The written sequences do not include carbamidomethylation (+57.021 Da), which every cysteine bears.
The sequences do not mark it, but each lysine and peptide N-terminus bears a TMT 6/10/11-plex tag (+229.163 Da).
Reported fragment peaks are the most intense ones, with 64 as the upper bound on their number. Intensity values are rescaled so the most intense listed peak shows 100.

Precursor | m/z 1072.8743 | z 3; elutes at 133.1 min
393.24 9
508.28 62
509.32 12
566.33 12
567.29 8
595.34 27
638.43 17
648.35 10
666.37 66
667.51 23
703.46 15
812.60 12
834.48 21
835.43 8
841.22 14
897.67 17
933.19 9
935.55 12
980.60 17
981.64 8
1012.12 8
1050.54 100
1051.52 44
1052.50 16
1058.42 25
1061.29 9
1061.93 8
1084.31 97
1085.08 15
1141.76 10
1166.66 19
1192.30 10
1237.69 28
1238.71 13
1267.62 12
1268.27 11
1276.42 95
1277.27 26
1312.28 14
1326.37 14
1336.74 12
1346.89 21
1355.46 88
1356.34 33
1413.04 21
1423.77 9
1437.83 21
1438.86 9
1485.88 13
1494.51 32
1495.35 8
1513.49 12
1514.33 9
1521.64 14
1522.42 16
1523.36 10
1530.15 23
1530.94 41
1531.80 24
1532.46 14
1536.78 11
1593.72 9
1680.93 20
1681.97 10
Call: not identified

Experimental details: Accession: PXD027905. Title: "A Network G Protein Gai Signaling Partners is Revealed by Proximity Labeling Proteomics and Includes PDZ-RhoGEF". The sample under study is from Homo sapiens. Proteolysis: trypsin. Acquisition: CID on Orbitrap Fusion. Fragment m/z values are accurate only to about 0.5.